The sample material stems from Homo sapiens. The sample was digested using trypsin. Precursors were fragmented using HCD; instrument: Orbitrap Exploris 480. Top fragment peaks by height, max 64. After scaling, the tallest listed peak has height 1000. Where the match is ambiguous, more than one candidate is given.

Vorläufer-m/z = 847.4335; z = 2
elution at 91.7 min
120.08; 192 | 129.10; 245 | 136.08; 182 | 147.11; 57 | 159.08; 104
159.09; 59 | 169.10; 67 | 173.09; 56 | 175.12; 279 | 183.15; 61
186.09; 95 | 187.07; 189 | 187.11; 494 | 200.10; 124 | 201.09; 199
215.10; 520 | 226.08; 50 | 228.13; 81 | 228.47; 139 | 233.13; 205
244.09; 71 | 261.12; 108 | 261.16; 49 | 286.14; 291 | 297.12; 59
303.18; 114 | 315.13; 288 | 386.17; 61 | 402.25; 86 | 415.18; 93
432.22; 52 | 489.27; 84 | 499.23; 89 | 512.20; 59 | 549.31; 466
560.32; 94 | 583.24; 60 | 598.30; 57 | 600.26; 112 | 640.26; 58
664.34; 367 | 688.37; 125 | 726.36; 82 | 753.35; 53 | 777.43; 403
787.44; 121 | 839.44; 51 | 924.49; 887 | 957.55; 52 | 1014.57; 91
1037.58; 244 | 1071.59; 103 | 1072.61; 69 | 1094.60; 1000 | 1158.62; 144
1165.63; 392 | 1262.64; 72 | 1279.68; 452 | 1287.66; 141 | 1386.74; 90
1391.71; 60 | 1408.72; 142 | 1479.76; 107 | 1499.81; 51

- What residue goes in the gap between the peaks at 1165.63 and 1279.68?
  Observed difference: 114.05. Matching residue: asparagine (N). Residue mass: 114.04.

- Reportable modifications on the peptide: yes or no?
  No, none to report.

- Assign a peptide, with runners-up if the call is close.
  DVAENAGLFIDFVQR, 0.99

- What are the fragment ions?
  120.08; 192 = Imm-F | 129.10; 245 = ? | 136.08; 182 = ? | 147.11; 57 = ? | 159.08; 104 = ?
159.09; 59 = ? | 169.10; 67 = ? | 173.09; 56 = internal-AE-CO | 175.12; 279 = y1 | 183.15; 61 = ?
186.09; 95 = internal-NA | 187.07; 189 = ? | 187.11; 494 = a2 | 200.10; 124 = ? | 201.09; 199 = internal-AE
215.10; 520 = b2 | 226.08; 50 = internal-EN-H2O | 228.13; 81 = internal-VQ | 228.47; 139 = ? | 233.13; 205 = ?
244.09; 71 = internal-EN | 261.12; 108 = ? | 261.16; 49 = internal-LF | 286.14; 291 = b3 | 297.12; 59 = internal-AEN-H2O
303.18; 114 = y2 | 315.13; 288 = internal-AEN | 386.17; 61 = internal-AENA | 402.25; 86 = y3 | 415.18; 93 = b4
432.22; 52 = ? | 489.27; 84 = ? | 499.23; 89 = ? | 512.20; 59 = b5-NH3 | 549.31; 466 = y4
560.32; 94 = ? | 583.24; 60 = b6-NH3 | 598.30; 57 = ? | 600.26; 112 = b6 | 640.26; 58 = ?
664.34; 367 = y5 | 688.37; 125 = ? | 726.36; 82 = ? | 753.35; 53 = ? | 777.43; 403 = y6
787.44; 121 = ? | 839.44; 51 = ? | 924.49; 887 = y7 | 957.55; 52 = ? | 1014.57; 91 = ?
1037.58; 244 = y8 | 1071.59; 103 = ? | 1072.61; 69 = ? | 1094.60; 1000 = y9 | 1158.62; 144 = ?
1165.63; 392 = y10 | 1262.64; 72 = y11-NH3 | 1279.68; 452 = y11 | 1287.66; 141 = ? | 1386.74; 90 = ?
1391.71; 60 = ? | 1408.72; 142 = y12 | 1479.76; 107 = y13 | 1499.81; 51 = ?

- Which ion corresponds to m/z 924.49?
  The ion y7 gives the peak at m/z 924.49; it corresponds to the last 7 residues (FIDFVQR), charge 1+.

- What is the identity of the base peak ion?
  It is y9 at m/z 1094.60: the last 9 residues (GLFIDFVQR), charge 1+.

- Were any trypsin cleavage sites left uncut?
  Count: 0.